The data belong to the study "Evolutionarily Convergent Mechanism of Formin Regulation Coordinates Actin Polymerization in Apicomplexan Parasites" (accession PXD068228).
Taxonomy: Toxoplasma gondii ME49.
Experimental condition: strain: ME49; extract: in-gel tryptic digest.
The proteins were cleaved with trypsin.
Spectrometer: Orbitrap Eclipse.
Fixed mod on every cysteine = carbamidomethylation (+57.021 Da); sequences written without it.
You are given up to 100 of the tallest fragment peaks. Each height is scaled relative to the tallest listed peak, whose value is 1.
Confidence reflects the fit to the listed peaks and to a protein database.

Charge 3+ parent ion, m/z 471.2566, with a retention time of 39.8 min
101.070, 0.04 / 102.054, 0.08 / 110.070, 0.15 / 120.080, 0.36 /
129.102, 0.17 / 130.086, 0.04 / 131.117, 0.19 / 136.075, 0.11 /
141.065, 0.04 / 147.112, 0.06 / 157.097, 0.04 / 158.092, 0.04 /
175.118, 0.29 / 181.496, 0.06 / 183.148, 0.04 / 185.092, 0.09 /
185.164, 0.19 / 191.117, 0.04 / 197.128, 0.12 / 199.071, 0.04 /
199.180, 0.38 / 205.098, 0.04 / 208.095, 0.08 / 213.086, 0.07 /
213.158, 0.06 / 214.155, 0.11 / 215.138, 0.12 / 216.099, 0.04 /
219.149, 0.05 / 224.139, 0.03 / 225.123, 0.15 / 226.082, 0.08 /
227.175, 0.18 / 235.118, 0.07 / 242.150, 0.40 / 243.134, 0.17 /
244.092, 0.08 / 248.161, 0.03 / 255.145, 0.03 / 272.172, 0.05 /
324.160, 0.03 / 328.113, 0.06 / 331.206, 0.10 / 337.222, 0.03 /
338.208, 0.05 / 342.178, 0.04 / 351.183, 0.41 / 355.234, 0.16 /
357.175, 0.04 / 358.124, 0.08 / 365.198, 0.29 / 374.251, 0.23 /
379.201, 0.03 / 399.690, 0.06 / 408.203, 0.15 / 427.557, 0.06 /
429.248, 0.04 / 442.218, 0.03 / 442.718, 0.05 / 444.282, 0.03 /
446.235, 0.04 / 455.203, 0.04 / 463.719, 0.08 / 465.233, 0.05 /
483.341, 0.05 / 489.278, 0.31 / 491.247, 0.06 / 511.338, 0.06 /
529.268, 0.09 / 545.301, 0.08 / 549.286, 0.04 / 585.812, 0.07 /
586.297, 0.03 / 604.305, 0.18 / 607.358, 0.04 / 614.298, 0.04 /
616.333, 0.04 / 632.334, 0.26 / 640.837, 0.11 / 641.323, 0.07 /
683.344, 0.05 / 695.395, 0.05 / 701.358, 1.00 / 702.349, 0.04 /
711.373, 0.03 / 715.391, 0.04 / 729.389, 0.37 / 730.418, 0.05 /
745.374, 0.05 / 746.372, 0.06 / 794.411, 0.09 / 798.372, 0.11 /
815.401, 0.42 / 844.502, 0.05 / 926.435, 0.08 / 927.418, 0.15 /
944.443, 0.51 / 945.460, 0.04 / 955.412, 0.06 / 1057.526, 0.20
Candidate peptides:
* IQLLENPDDAKR, 99%
Mods: none; Precursor mass error: +0.9 ppm; Bonds covered: 9 of 11; Organism: Toxoplasma gondii; Observed mass: 1410.748 Da; Order not shown by the fragments: I1-Q2, A10-K11
Annotation:
701.358: y6
944.443: y8
815.401: y7
351.183: y6(2+)
242.150: b2
199.180: internal-LL-CO
489.278: y4
175.118: y1
374.251: y3
1057.526: y9
227.175: internal-LL
604.305: y5
243.134: internal-LE
355.234: b3
225.123: b2-NH3
927.418: y8-NH3
408.203: y7(2+)
215.138: internal-LE-CO
640.837: y11-H2O(2+)
214.155: a2
798.372: y7-NH3
529.268: y9(2+)
185.092: internal-PD-CO
102.054: Imm-E
926.435: y8-H2O
463.719: y8-H2O(2+)
226.082: internal-EN-H2O
244.092: internal-EN
585.812: y10(2+)
213.086: internal-PD
641.323: y11-NH3(2+)
328.113: internal-PDD
399.690: y7-NH3(2+)
683.344: y6-H2O
338.208: b3-NH3
158.092: y1-NH3
342.178: y6-H2O(2+)
357.175: internal-LEN
216.099: internal-EN-CO
101.070: Imm-Q
586.297: y5-H2O
224.139: b2-H2O
337.222: b3-H2O